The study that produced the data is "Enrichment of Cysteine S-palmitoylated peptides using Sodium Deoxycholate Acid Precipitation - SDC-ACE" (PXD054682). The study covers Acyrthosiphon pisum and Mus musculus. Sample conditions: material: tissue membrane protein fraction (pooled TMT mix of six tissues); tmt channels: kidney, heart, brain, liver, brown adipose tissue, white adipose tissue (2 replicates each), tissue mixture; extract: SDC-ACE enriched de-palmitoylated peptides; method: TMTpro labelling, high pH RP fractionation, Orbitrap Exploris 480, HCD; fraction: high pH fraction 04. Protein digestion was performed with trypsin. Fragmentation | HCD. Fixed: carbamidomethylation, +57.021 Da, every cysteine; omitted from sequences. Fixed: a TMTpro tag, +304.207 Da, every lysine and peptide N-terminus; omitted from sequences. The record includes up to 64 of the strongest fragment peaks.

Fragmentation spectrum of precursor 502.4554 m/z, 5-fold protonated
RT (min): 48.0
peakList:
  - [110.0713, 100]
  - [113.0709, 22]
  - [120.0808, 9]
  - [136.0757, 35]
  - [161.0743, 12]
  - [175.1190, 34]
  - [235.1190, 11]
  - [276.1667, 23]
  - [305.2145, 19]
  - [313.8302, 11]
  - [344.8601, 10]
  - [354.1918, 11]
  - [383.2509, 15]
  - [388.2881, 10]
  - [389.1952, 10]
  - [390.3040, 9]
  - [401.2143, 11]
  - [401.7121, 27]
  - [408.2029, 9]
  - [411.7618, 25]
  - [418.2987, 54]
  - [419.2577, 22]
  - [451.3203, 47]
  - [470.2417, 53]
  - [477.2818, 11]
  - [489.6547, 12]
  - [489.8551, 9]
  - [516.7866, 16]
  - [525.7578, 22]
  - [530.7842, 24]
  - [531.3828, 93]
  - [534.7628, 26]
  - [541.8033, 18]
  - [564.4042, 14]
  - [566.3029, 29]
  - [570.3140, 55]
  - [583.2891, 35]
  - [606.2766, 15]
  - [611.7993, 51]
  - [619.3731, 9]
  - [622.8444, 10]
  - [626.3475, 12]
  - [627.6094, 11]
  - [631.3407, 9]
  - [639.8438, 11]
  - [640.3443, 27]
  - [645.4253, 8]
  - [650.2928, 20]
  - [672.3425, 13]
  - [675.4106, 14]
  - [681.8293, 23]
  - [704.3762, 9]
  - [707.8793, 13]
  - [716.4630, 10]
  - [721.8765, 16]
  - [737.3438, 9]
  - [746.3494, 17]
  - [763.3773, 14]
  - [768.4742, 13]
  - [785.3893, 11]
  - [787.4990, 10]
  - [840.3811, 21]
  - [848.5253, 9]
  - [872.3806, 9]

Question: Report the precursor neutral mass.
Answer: Result 2507.241 Da; calc: (m/z − 1.00728) × 5.

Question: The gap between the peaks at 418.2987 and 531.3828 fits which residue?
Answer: gap=113.0841; residue=leucine or isoleucine (L/I); residue mass=113.0841

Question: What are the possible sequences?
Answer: LLPHGMEGM(+15.99)GPEHSSARPER
Confidence in the match: 98%

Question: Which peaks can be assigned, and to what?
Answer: 110.0713 Imm-H | 175.1190 y_1 | 235.1190 internal PH | 305.2145 whole tag | 313.8302 y_8^3 | 383.2509 b_4^2 | 389.1952 y_10^3 | 390.3040 a_1 | 401.2143 y_3 | 401.7121 y_7^2 | 408.2029 y_11^3 | 411.7618 b_5^2 | 418.2987 b_1 | 470.2417 y_8^2 | 477.2818 b_6^2 | 489.6547 precursor-64^5 | 489.8551 precursor-64^5+i | 525.7578 y_9-18^2 | 531.3828 b_2 | 534.7628 y_9^2 | 541.8033 b_7^2 | 570.3140 b_8^2 | 583.2891 y_10^2 | 611.7993 y_11^2 | 627.6094 y_17^3 | 672.3425 b_10^2 | 785.3893 b_12^2 | 840.3811 y_16-64^2 | 872.3806 y_16^2

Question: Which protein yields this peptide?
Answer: 2-oxoglutarate dehydrogenase complex component E1 (Ogdh, Q60597, Mus musculus), residues 778 to 797; the same sequence is also encoded elsewhere (other genes: 1).

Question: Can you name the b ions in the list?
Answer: b1, b2, b4, b5, b6, b7, b8, b10 and b12.

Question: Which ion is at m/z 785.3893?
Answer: Identity of m/z 785.3893: b_12^2 - the first 12 residues (LLPHGMEGMGPE), charge 2+.